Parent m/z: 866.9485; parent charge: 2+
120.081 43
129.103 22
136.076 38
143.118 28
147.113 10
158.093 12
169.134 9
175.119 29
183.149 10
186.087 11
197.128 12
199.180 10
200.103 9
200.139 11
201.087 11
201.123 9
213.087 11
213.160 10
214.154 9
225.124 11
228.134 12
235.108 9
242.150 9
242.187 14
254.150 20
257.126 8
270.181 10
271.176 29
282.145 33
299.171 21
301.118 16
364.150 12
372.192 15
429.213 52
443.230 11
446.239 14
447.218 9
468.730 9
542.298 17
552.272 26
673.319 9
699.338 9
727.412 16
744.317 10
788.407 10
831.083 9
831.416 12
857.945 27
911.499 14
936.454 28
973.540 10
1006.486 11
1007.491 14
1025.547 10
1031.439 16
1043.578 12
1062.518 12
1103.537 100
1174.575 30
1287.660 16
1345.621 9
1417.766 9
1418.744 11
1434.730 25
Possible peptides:
* (cam)-QIFLAPPSFEELER	70%
Ions assigned: 120.081 F immonium; 158.093 a1; 175.119 y1; 186.087 b1; 235.108 internal SF; 271.176 a2; 282.145 b2-NH3; 299.171 b2; 364.150 internal SFE; 429.213 b3-NH3; 446.239 b3; 542.298 b4-NH3; 552.272 y9^2+; 727.412 b6; 857.945 precursor-H2O^2+; 911.499 b8; 1006.486 y8; 1103.537 y9; 1174.575 y10; 1287.660 y11; 1434.730 y12

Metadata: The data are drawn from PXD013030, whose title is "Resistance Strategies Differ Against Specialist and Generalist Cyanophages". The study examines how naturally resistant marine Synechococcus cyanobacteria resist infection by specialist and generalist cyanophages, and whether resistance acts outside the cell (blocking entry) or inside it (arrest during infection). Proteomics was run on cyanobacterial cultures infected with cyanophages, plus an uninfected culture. The sample: organism: Synechococcus; treatment: cyanophage infection. Proteins were digested with trypsin. Fragmentation was carried out by HCD, with Q Exactive as the instrument.